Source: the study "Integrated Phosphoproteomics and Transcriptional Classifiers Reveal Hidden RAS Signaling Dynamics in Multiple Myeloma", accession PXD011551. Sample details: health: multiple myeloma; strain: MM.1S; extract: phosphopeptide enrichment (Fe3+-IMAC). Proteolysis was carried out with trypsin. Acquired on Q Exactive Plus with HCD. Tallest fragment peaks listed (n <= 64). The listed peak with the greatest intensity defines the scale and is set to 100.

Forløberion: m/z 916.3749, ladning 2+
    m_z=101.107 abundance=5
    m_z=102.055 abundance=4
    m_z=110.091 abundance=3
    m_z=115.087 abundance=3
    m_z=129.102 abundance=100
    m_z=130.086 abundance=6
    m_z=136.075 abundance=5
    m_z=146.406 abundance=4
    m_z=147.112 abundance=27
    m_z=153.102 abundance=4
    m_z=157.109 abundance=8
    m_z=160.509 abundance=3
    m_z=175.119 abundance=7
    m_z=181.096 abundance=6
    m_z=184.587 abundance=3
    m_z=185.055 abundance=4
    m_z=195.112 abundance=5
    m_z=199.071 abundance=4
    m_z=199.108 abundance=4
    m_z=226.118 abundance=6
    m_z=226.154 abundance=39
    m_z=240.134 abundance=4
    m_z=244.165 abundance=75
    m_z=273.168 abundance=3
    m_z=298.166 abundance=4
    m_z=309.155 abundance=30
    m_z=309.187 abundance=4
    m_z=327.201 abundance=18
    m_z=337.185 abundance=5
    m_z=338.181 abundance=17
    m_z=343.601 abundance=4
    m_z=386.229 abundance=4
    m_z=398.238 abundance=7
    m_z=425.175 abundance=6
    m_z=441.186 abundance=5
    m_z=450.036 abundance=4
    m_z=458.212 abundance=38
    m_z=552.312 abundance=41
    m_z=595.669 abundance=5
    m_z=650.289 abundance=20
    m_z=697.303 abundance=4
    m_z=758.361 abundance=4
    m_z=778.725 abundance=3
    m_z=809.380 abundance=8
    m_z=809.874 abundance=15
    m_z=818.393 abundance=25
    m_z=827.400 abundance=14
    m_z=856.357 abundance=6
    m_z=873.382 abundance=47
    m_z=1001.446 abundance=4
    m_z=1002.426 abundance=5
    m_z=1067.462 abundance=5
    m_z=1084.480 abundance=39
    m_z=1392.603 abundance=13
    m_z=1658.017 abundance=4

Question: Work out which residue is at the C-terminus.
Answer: Lysine, K.

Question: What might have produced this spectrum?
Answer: RWDQTADQT[Phospho]PGAT[Phospho]PK - 0.99

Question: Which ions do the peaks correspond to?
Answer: imm. K (101.107) | y1-H2O (129.102) | y1-NH3 (130.086) | y1 (147.112) | int PGA (226.118) | y2-H2O (226.154) | y2 (244.165) | y3-H3PO4 (327.201) | y4-H3PO4 (398.238) | y3 (425.175) | b3-NH3 (441.186) | b3 (458.212) | y6-H3PO4 (552.312) | y6 (650.289) | b6 (758.361) | b7-NH3 (856.357) | b7 (873.382) | b8 (1001.446) | b9-H3PO4 (1084.480)

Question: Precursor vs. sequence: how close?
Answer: From the calculated m/z, 916.3742, an error of +0.7 ppm follows.

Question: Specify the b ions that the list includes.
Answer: b3, b6, b7 and b8.

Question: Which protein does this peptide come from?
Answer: Splicing factor 3B subunit 1 (SF3B1, O75533), residues 199 to 213.

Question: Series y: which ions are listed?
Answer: y1, y2, y3 and y6.